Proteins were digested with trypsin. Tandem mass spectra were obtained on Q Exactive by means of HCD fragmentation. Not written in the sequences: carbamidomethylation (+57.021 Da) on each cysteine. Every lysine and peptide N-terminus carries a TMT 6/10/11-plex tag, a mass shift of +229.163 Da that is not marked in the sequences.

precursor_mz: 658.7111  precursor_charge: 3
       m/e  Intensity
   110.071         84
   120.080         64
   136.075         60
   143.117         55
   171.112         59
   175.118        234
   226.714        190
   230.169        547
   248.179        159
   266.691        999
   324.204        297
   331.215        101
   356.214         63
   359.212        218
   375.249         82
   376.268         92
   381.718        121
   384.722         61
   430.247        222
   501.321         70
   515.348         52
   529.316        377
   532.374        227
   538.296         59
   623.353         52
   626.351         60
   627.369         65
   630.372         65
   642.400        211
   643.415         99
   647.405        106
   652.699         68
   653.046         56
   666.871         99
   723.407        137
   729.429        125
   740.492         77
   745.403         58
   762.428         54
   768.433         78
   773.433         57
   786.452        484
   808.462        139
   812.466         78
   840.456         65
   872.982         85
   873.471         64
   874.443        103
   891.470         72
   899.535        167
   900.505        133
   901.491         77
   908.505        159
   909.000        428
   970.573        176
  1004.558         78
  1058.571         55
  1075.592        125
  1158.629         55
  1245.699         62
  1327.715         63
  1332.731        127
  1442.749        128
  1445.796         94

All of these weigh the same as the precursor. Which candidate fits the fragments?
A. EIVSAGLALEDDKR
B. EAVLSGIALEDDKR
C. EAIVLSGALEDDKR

It is B, EAVLSGIALEDDKR. Matches (b and y ions) = 22 for A, 29 for B and 22 for C.

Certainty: almost certain, 99%
Ions assigned:
143.117	internal AV-28
171.112	internal AV
175.118	y_1
230.169	tag ion
266.691	y_2^2
324.204	y_3^2
331.215	a_1
359.212	b_1
381.718	y_4^2
430.247	b_2
501.321	a_3
515.348	y_2-17
529.316	b_3
532.374	y_2
538.296	y_7^2
623.353	y_9^2
630.372	y_3-17
642.400	b_4
647.405	y_3
666.871	y_10^2
723.407	y_11^2
729.429	b_5
745.403	y_4-17
762.428	y_4
786.452	b_6
808.462	y_13^2
874.443	y_5-17
891.470	y_5
899.535	b_7
900.505	b_13^2
970.573	b_8
1004.558	y_6
1058.571	y_7-17
1075.592	y_7
1245.699	y_9
1327.715	b_11
1332.731	y_10
1442.749	b_12
1445.796	y_11